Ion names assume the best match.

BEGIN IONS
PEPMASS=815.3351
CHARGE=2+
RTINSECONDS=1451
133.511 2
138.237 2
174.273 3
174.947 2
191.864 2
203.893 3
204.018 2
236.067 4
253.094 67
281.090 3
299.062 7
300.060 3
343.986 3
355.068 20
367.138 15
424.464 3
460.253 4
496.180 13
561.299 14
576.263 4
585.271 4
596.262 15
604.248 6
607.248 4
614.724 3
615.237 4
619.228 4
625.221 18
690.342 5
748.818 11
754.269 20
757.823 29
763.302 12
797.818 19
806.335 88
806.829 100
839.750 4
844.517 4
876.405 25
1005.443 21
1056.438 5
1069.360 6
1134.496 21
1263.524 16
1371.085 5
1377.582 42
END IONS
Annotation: y4 = 460.25 | y5 = 561.30 | y6 = 690.34 | y8 = 876.41 | y9 = 1005.44 | y10 = 1134.50 | y11 = 1263.52 | y12 = 1377.58 | y13^2 = 757.82 | b2 = 253.09 | b3 = 367.14 | b4 = 496.18 | b5 = 625.22 | b6 = 754.27 | b9 = 1069.36 | b13^2 = 748.82 | prec-H2O^2 = 806.34 | prec-NH3^2 = 806.83
Top hit: DHNEEEGEETGLRD - 99%
Chemical formula: C63H96N20O31
Theoretical neutral mass: 1628.6550 Da
Precursor mass error: +0.4 ppm
Protein match: Leucine-rich repeat flightless-interacting protein 1 (LRRFIP1, Q32MZ4)
Species: Homo sapiens

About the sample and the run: Sample origin: Homo sapiens. Fragmentation by HCD.